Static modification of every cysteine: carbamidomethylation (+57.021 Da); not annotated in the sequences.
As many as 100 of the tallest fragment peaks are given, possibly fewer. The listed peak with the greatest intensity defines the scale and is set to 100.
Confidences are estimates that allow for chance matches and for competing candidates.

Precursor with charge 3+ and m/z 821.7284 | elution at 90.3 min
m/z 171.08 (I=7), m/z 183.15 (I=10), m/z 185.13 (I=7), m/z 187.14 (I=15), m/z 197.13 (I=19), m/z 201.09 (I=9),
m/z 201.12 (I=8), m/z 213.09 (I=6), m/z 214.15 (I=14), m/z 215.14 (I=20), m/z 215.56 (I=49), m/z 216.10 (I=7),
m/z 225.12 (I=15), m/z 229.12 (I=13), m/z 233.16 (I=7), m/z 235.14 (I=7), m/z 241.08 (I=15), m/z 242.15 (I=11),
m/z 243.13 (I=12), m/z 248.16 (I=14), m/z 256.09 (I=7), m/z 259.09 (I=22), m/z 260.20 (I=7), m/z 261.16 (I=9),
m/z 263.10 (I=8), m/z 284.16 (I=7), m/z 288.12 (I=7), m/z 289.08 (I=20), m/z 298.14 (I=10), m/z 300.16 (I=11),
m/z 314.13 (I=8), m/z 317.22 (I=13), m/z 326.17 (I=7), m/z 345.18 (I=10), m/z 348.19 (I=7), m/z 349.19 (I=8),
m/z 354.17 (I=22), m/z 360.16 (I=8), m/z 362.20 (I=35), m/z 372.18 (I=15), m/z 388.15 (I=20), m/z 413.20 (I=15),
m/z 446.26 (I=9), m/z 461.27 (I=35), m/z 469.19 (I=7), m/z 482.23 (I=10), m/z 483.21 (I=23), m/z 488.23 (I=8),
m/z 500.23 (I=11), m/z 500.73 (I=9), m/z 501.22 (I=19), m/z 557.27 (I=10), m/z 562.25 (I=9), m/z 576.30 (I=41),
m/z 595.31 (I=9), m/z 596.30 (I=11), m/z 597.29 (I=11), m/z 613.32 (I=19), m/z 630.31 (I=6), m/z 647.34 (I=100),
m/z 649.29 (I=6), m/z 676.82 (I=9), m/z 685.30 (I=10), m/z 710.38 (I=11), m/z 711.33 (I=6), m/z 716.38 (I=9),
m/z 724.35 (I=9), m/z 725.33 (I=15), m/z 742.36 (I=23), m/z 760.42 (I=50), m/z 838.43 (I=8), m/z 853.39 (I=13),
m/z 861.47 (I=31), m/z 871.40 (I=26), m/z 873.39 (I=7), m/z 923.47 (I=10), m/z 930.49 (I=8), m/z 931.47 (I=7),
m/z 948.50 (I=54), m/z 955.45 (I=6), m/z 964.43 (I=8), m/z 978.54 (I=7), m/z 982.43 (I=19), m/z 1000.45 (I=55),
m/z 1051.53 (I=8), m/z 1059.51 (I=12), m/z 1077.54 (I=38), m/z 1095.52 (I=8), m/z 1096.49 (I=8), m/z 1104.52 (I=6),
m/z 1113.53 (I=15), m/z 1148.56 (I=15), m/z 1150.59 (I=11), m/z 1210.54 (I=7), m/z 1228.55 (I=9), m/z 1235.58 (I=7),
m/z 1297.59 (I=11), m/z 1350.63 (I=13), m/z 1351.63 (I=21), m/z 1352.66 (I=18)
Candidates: {"QLEELEEELDSAESTLAEVNSK": 0.99}
Formula: C102H167N25O45; Calculated monoisotopic mass: 2462.1548 Da; Explained intensity: 63%; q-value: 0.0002; Neutral mass: 2462.163 Da; Order not shown by the fragments: Q1-L2, E18-V19, N20-K22
Ions assigned: 185.13 int LA, 187.14 int TL-CO, 197.13 int TL-H2O, 201.09 int AE, 201.12 int LD-CO, 214.15 a2, 215.14 int TL, 225.12 b2-NH3, 229.12 int LD, 241.08 int EE-H2O, 242.15 b2, 243.13 int LE, 259.09 int EE, 288.12 int SAE, 300.16 int AEV, 348.19 y3, 354.17 b3-NH3, 372.18 int LEE, 482.23 b4-H2O, 483.21 b4-NH3, 500.23 b4, 576.30 y5, 595.31 b5-H2O, 596.30 b5-NH3, 613.32 b5, 630.31 y6-NH3, 647.34 y6, 724.35 b6-H2O, 725.33 b6-NH3, 742.36 b6, 760.42 y7, 853.39 b7-H2O, 861.47 y8, 871.40 b7, 930.49 y9-H2O, 931.47 y9-NH3, 948.50 y9, 982.43 b8-H2O, 1000.45 b8, 1059.51 y10-H2O, 1077.54 y10, 1095.52 b9-H2O, 1096.49 b9-NH3, 1113.53 b9, 1148.56 y11, 1210.54 b10-H2O, 1228.55 b10, 1297.59 b11-H2O, 1350.63 y13, 1351.63 y13 isotope

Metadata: Enzymatic digestion was performed using trypsin. Instrument used: Q Exactive HF-X. Fragmentation used: HCD.